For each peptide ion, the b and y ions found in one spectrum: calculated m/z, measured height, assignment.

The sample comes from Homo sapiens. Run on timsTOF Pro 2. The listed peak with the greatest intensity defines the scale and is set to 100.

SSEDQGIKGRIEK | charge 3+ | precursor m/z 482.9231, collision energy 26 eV
[514.814, 91] <y9²⁺>
[572.328, 73] <y10²⁺>
[602.362, 33] <y5>
[636.849, 61] <y11²⁺>
[680.365, 84] <y12²⁺>
[730.457, 79] <y6>
[843.541, 5] <y7>
[900.562, 100] <y8>

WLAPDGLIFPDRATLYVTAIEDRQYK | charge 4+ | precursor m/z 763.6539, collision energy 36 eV
[300.171, 36] <b2>
[562.291, 61] <y9²⁺>
[594.336, 78] <y4>
[611.825, 71] <y10²⁺>
[838.405, 36] <y6>
[866.477, 41] <b8>
[913.992, 100] <y15²⁺>
[951.489, 55] <y7>
[1013.545, 92] <b9>
[1020.031, 26] <y17²⁺>
[1022.527, 31] <y8>
[1093.566, 58] <y18²⁺>
[1123.574, 53] <y9>
[1150.108, 68] <y19²⁺>
[1222.643, 53] <y10>

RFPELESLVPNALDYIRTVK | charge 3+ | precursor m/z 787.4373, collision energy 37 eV
[147.113, 5] <y1>
[347.229, 68] <y3>
[430.219, 90] <b7²⁺>
[486.761, 54] <b8²⁺>
[503.330, 49] <y4>
[530.272, 43] <b4>
[536.295, 59] <b9²⁺>
[539.816, 48] <y9²⁺>
[643.356, 17] <b5>
[645.364, 100] <y11²⁺>
[677.362, 28] <b12²⁺>
[694.898, 42] <y12²⁺>
[751.440, 32] <y13²⁺>
[772.399, 94] <b6>
[779.477, 64] <y6>
[859.431, 67] <b7>
[894.504, 26] <y7>
[972.515, 92] <b8>
[1007.588, 27] <y8>
[1071.583, 94] <b9>
[1078.625, 18] <y9>
[1102.602, 47] <y19²⁺>
[1107.599, 36] <b19²⁺>
[1192.668, 37] <y10>
[1289.721, 72] <y11>
[1353.716, 16] <b12>
[1388.790, 33] <y12>
[1581.827, 19] <b14>

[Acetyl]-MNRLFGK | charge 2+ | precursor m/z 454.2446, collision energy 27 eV
[351.203, 38] <y3>
[444.202, 100] <b3>
[557.286, 80] <b4>
[620.388, 49] <y5>
[704.355, 66] <b5>
[734.431, 62] <y6>
[761.376, 96] <b6>

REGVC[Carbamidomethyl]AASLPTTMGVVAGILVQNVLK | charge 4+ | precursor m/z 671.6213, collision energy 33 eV
[301.187, 52] <y5²⁺>
[337.158, 61] <b6²⁺>
[601.367, 100] <y5>
[700.435, 71] <y6>
[813.519, 48] <y7>
[831.378, 20] <b8>
[870.508, 87] <y17²⁺>
[926.603, 36] <y8>
[944.462, 49] <b9>
[970.566, 7] <y19²⁺>
[1054.662, 63] <y10>
[1163.106, 7] <b23²⁺>

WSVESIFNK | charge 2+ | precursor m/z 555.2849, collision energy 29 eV
[261.156, 43] <y2>
[274.119, 35] <b2>
[373.187, 29] <b3>
[408.224, 38] <y3>
[502.230, 15] <b4>
[521.308, 17] <y4>
[608.340, 72] <y5>
[737.383, 100] <y6>
[836.451, 32] <y7>
[849.414, 18] <b7>
[923.483, 66] <y8>
[963.457, 35] <b8>

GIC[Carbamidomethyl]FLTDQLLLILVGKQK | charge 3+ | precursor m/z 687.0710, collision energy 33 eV
[275.171, 59] <y2>
[331.143, 38] <b3>
[460.288, 93] <y4>
[559.356, 42] <y5>
[591.296, 82] <b5>
[626.921, 72] <y11²⁺>
[672.440, 93] <y6>
[684.435, 65] <y12²⁺>
[734.958, 68] <y13²⁺>
[785.524, 37] <y7>
[865.035, 100] <y15²⁺>
[898.608, 47] <y8>
[945.050, 52] <y16²⁺>
[1011.693, 39] <y9>
[1048.513, 34] <b9>
[1124.776, 66] <y10>
[1252.835, 17] <y11>
[1468.910, 27] <y13>